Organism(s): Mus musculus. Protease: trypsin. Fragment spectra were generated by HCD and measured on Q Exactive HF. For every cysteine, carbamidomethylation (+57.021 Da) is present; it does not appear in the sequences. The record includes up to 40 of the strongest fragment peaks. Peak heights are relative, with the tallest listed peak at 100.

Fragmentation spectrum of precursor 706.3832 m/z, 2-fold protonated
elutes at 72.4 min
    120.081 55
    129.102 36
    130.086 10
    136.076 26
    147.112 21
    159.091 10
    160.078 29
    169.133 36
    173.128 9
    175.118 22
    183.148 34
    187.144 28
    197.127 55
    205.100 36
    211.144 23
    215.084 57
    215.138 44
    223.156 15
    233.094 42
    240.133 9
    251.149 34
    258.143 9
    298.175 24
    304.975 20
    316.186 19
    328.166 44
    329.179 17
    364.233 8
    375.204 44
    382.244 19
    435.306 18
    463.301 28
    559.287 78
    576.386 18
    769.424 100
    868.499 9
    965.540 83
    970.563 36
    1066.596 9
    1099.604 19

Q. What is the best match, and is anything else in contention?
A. MTLTPVPLPSPMK (confidence 99%)

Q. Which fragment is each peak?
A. 147.112 -> y1; 375.204 -> y3; 559.287 -> y5; 769.424 -> y7; 868.499 -> y8; 965.540 -> y9; 1066.596 -> y10; 233.094 -> b2; 129.102 -> y1-H2O; 130.086 -> y1-NH3; 215.084 -> b2-H2O; 328.166 -> b3-H2O; 205.100 -> a2; 169.133 -> internal PV-CO; 183.148 -> internal PL-CO; 187.144 -> internal TL-CO; 197.127 -> internal PV; 211.144 -> internal PL; 215.138 -> internal TL; 298.175 -> internal TPV; 316.186 -> internal TLT

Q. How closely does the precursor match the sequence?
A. Error -6.8 ppm vs. calculated m/z 706.3880.

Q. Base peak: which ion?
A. m/z 769.424 is identified as y7, representing the last 7 residues (PLPSPMK), charge 1+.